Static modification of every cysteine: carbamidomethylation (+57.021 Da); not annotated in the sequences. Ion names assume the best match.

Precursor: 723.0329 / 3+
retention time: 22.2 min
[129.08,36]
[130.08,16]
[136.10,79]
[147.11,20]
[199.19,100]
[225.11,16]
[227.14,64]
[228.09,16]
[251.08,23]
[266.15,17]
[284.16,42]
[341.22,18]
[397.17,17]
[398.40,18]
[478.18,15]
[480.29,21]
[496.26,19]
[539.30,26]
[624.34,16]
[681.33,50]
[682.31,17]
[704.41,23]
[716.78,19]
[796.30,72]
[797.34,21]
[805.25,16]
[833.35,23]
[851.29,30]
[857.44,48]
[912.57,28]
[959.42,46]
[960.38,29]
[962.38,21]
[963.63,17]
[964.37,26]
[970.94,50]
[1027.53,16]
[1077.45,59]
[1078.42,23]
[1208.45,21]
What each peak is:
y1 +K	147.11
y2 +H	284.16
y3 +L	397.17
y4 +V	496.26
y5 +Q	624.34
y6 +G	681.33
y6^2	341.22
y7 +D	796.30
y8 +Y	959.42
y8^2	480.29
y14^2	857.44
y16^2 +VQ	970.94
y17^2 +I	1027.53
b2 +II	227.14
b6	704.41
b7 +E	833.35
b8 +E	962.38
b9 +D	1077.45
b9^2	539.30
b10 +M	1208.45
y1-H2O	129.08
y2-H2O	266.15
y4-H2O	478.18
y15-H2O^2	912.57
a2 or y3^2	199.19
imm. Y	136.10
y6 iso1	682.31
y7 iso1	797.34
y8 iso1	960.38
b9 iso1	1078.42
Putative IDs:
  IIVQHLEEDMYDGQVLHK: 99%
PTMs: none
Theoretical neutral mass: 2166.0779 Da
Error: -0.5 ppm
Protein's organism: Drosophila melanogaster
Residues whose order the peaks leave open: V3-Q4, H5-L6

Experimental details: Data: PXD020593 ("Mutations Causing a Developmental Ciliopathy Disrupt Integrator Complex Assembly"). Species listed for the study: Drosophila melanogaster and Homo sapiens. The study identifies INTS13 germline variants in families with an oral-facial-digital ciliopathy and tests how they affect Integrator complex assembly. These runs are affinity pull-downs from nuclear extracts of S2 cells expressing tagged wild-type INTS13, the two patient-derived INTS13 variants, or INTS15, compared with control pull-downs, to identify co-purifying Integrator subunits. Sample conditions: strain: S2. Protein digestion was performed with trypsin. Instrument: Orbitrap Fusion. MS2 resolution: low (0.5 m/z tolerance).